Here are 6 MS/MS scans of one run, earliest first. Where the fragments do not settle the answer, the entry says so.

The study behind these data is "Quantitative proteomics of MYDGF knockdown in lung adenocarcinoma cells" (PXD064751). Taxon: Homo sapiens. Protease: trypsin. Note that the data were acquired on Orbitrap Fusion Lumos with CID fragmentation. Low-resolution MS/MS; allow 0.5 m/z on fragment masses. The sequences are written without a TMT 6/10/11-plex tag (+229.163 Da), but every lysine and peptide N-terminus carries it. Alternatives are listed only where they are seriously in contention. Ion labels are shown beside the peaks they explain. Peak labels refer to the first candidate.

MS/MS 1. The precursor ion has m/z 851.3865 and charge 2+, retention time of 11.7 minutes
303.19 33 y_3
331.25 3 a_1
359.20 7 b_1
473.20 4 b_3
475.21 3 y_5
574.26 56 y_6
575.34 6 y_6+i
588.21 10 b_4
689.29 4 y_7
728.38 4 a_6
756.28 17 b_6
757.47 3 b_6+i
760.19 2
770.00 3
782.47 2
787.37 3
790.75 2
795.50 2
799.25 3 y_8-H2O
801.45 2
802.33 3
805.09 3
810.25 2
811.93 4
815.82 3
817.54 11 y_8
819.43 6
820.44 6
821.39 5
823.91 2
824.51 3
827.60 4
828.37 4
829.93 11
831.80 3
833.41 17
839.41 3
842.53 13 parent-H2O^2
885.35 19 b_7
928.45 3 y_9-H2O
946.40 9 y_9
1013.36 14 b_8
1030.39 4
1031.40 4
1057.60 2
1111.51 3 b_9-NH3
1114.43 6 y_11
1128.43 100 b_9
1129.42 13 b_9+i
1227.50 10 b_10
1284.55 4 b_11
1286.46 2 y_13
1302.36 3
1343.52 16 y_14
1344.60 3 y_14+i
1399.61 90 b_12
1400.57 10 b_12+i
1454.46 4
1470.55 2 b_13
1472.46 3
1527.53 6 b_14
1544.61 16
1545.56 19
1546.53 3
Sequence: EGGDGE[Dehydrated]EQDVGDAGR, probable
Mass error: +8.4 ppm | Backbone bonds with an ion: 13 of 14 | Measured neutral mass: 1700.758 Da

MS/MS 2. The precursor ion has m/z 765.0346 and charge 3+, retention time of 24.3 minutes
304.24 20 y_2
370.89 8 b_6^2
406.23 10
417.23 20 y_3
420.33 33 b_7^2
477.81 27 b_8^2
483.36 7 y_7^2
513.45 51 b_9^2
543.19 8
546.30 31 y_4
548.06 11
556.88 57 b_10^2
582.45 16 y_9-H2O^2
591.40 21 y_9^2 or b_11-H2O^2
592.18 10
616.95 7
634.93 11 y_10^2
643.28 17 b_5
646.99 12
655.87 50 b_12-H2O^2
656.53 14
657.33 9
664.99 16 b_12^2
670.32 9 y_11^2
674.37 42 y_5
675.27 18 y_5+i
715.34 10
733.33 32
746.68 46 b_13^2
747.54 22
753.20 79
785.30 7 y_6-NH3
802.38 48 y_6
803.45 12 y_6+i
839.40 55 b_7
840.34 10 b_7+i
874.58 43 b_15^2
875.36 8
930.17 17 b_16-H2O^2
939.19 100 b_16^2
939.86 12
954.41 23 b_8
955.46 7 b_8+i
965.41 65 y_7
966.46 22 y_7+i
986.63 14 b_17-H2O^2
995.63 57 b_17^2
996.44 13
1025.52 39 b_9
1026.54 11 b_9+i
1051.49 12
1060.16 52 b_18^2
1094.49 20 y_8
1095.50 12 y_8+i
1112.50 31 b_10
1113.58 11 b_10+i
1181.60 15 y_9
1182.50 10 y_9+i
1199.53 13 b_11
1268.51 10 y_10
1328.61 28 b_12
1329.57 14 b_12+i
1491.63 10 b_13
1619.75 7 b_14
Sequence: Q[Ammonia-loss]TSGGPVDASSEYQQELER, favoured
Measured neutral mass: 2292.082 Da

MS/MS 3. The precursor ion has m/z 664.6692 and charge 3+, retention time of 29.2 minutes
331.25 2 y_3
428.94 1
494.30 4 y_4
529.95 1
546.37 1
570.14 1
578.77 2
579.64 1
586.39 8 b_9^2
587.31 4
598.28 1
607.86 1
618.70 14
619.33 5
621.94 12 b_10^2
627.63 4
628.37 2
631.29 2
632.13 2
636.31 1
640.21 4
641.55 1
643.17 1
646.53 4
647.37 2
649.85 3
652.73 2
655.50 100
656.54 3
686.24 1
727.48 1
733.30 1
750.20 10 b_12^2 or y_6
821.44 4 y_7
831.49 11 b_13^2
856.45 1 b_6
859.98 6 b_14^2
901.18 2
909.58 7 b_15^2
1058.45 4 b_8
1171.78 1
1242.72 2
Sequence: VD[Dehydrated]ATEESDLAQQYGVR, outside chance; alternatively VDAT[Dehydrated]EESDLAQQYGVR, outside chance
Measured neutral mass: 1990.986 Da

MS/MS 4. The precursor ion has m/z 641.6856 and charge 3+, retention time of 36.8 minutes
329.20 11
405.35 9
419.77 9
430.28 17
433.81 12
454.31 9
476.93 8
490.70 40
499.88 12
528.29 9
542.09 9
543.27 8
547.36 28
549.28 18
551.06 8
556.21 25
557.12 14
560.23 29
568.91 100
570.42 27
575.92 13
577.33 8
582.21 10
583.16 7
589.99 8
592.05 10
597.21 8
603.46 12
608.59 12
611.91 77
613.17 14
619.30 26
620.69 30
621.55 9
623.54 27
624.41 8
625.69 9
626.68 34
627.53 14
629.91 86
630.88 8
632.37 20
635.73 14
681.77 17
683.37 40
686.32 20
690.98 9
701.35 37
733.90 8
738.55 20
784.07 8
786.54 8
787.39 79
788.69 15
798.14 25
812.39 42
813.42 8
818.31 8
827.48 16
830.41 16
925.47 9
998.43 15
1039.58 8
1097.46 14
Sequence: unknown
Measured neutral mass: 1922.035 Da

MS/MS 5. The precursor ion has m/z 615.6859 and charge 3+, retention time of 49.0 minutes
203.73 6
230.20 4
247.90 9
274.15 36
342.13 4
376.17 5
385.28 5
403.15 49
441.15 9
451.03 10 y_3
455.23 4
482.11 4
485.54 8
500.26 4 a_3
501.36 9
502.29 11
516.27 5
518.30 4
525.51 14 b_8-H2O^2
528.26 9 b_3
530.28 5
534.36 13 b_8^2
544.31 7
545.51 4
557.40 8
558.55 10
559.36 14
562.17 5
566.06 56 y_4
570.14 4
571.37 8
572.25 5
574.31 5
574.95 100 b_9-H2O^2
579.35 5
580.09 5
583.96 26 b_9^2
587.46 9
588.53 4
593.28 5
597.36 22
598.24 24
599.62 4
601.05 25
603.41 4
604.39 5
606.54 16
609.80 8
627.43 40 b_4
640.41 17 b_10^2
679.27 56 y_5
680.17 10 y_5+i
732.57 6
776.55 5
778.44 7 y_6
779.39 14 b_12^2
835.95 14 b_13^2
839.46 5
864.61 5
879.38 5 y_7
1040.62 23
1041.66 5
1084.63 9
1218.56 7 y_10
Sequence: GQLVPLETVLDM[Dioxidation]LR, probable
Mass error: +4.2 ppm | Backbone bonds with an ion: 9 of 13 | Measured neutral mass: 1844.036 Da

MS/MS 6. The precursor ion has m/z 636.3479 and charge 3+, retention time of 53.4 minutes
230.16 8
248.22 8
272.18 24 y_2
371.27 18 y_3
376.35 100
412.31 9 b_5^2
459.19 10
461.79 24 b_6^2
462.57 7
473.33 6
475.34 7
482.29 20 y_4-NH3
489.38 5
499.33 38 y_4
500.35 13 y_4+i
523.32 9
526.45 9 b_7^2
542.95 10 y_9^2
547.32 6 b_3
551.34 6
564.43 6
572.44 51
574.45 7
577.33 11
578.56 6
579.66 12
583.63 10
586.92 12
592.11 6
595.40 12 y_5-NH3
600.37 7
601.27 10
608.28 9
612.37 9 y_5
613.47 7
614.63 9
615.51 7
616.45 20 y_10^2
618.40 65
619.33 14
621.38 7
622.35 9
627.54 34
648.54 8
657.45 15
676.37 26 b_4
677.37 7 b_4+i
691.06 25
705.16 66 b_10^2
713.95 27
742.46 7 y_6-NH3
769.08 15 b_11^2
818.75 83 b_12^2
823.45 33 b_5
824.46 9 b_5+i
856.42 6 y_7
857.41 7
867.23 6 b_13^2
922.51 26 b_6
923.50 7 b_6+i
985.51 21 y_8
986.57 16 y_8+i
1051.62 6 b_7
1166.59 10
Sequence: GFLEFVED[Dehydrated]FIQVPR, favoured
Measured neutral mass: 1906.022 Da